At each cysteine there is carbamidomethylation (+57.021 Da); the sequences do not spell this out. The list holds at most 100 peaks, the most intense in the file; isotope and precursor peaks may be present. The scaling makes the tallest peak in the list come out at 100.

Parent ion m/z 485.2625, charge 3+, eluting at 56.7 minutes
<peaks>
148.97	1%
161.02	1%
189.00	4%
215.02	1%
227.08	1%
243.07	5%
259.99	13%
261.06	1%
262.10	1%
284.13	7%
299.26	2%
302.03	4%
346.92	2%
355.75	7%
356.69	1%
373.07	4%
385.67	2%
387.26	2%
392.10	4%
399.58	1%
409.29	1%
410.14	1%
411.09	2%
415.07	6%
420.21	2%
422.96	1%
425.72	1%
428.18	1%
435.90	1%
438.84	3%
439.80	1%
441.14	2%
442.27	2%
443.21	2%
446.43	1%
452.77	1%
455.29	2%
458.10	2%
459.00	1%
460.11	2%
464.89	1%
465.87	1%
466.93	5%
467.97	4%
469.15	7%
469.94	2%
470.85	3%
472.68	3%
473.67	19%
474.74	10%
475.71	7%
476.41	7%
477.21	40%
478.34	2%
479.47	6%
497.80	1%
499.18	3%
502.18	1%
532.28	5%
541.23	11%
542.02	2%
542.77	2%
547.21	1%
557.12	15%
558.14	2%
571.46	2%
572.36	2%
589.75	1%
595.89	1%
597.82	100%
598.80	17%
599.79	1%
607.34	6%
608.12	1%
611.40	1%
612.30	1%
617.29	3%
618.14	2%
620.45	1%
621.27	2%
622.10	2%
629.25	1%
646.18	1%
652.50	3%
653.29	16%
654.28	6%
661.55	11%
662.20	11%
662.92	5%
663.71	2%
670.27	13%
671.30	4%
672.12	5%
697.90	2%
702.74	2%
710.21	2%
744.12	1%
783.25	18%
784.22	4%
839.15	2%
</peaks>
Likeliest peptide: MQLEIELHALEK
Conf.: probable
Alternatives: MQLEIEIHALEK (unlikely)
The I/L forms fit the peaks equally well.
Monoisotopic mass: 1452.7647 Da
Mass error: +0.7 ppm
Explained intensity: 38%
Backbone bonds with an ion: 4 of 11
Neutral mass: 1452.766 Da
Annotation under the best match: y8^2+ 477.21; y9^2+ 541.23; y10^2+ 597.82; y11^2+ 662.20; b2 259.99; b2-17 243.07; y11-18^2+ or y11-17^2+ 653.29

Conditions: The protease used was trypsin. For these spectra the fragmentation method was CID. Fragment masses are of low resolution, good to about 0.5 m/z.